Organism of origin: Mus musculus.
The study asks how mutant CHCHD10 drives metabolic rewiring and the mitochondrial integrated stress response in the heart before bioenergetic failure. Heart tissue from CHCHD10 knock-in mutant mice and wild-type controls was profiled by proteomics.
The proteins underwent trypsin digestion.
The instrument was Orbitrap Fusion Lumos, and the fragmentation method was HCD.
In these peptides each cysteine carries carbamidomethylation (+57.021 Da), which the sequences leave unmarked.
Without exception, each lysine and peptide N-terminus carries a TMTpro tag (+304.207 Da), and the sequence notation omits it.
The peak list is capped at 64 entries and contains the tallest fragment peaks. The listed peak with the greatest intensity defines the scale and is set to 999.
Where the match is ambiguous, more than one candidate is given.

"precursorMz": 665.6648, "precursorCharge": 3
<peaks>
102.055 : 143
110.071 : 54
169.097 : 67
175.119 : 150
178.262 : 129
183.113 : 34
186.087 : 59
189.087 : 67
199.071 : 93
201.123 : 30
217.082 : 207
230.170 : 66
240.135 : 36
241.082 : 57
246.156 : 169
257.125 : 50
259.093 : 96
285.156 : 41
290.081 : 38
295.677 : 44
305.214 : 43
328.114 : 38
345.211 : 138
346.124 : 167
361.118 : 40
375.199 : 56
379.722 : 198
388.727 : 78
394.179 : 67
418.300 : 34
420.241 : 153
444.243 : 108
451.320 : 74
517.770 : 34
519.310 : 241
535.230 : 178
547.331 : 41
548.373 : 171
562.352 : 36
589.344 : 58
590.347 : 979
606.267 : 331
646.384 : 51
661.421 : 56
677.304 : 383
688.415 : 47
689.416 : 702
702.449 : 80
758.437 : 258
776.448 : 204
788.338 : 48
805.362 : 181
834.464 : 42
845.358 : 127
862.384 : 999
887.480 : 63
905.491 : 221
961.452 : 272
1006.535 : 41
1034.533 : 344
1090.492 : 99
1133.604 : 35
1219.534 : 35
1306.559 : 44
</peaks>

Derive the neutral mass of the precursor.
Take the m/z, subtract 1.00728, multiply what remains by 3, and you get 1993.973 Da.

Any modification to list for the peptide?
No, none.

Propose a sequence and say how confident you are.
DVAVSEEVGQAACEAR - 99%

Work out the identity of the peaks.
| m/z | ion |
|---|---|
| 102.06 | E immonium |
| 175.12 | y1 |
| 186.09 | int GQ |
| 189.09 | int SE-CO |
| 199.07 | int SE-H2O |
| 217.08 | int SE |
| 241.08 | int EE-H2O |
| 246.16 | y2 |
| 257.13 | int GQA |
| 259.09 | int EE |
| 285.16 | int VGQ |
| 290.08 | int CE |
| 305.21 | tag ion |
| 328.11 | int SEE-H2O |
| 346.12 | int SEE |
| 361.12 | int ACE |
| 375.20 | y3 |
| 394.18 | y7-H2O²⁺ |
| 420.24 | b1 |
| 519.31 | b2 |
| 535.23 | y4 |
| 562.35 | a3 |
| 590.35 | b3 |
| 606.27 | y5 |
| 661.42 | a4 |
| 677.30 | y6 |
| 689.42 | b4 |
| 758.44 | b5-H2O |
| 776.45 | b5 |
| 788.34 | y7-NH3 |
| 805.36 | y7 |
| 845.36 | y8-NH3 |
| 862.38 | y8 |
| 887.48 | b6-H2O |
| 905.49 | b6 |
| 961.45 | y9 |
| 1006.54 | a7 |
| 1034.53 | b7 |
| 1090.49 | y10 |
| 1133.60 | b8 |
| 1219.53 | y11 |
| 1306.56 | y12 |

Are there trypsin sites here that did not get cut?
There are none.